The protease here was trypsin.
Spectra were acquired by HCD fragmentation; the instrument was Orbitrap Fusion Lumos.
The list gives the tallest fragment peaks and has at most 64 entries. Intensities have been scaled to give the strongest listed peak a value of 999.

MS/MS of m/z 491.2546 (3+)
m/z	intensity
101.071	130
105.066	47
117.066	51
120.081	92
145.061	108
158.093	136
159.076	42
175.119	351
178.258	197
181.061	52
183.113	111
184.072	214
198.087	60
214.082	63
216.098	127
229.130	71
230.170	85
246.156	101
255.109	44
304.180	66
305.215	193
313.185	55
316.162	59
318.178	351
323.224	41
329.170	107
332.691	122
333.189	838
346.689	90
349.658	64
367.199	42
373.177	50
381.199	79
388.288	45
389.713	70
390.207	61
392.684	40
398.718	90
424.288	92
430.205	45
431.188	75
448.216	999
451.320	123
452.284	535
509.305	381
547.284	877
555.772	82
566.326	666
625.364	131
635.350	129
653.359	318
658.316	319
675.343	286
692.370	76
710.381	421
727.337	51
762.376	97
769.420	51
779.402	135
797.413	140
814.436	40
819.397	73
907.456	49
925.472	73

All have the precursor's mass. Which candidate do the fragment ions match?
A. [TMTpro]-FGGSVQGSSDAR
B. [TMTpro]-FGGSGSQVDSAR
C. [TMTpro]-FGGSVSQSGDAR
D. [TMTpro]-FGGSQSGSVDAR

Option B: [TMTpro]-FGGSGSQVDSAR. Matched ions (b and y): 8 for A, 15 for B, 7 for C and 9 for D.

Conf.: 99%
Interpreted peaks:
Imm-Q 101.071
internal GS-28 117.066
Imm-F 120.081
internal GS 145.061
y1-17 158.093
internal SA 159.076
y1 175.119
y4-17^2 216.098
y2-17 229.130
y2 246.156
cleaved tag 305.215
y3-17 316.162
y6-18^2 329.170
y3 333.189
y7-17^2 373.177
a1 424.288
y4-18 430.205
y4-17 431.188
y4 448.216
b1 452.284
b2 509.305
y5 547.284
b3 566.326
a4 625.364
b4-18 635.350
b4 653.359
y6-17 658.316
y6 675.343
b5-18 692.370
b5 710.381
y7 762.376
a6 769.420
b6-18 779.402
b6 797.413
y8 819.397
b7-18 907.456
b7 925.472